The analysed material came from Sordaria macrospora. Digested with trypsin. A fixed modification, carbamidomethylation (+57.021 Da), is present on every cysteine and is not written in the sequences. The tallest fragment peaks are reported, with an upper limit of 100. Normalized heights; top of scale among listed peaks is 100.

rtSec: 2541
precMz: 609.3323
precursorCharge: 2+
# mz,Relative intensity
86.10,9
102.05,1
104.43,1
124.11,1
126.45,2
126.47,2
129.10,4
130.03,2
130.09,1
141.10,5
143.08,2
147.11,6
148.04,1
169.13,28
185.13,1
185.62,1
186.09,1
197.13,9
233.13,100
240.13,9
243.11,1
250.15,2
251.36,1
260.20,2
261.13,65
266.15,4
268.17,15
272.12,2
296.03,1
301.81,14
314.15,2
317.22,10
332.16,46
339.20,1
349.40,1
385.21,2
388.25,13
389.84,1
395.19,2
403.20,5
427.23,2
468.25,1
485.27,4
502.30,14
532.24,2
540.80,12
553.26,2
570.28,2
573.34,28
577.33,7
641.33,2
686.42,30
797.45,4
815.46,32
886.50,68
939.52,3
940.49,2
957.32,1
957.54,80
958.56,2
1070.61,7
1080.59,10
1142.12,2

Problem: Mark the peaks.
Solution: 86.10 = imm L/I, 102.05 = imm E, 129.10 = y1-H2O, 130.09 = y1-NH3, 143.08 = internal AA, 147.11 = y1, 185.13 = internal LA, 186.09 = internal AN, 197.13 = b2-CH4SO, 233.13 = a2, 243.11 = internal NAG, 260.20 = y2, 261.13 = b2, 268.17 = b3-CH4SO, 272.12 = internal AAE, 314.15 = b3-H2O, 317.22 = y3, 332.16 = b3, 339.20 = b4-CH4SO, 385.21 = internal LAAE, 388.25 = y4, 403.20 = b4, 468.25 = b5-CH4SO, 485.27 = y5-NH3, 502.30 = y5, 532.24 = b5, 573.34 = y6, 577.33 = prec-CH4SO 2+, 686.42 = y7, 797.45 = y8-H2O, 815.46 = y8, 886.50 = y9, 939.52 = y10-H2O, 957.54 = y10, 1070.61 = y11

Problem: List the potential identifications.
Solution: M(+15.99)LAAEIANAGLK
Confidence: 0.99

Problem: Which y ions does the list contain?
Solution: y1, y2, y3, y4, y5, y6, y7, y8, y9, y10 and y11.

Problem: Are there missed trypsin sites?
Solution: Count: 0.

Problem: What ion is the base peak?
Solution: Ion: a2. m/z: 233.13. Corresponds to the first 2 residues (ML), charge 1+, minus CO.

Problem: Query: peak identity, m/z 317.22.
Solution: Peak at m/z 317.22, assigned y3: the last 3 residues (GLK), charge 1+.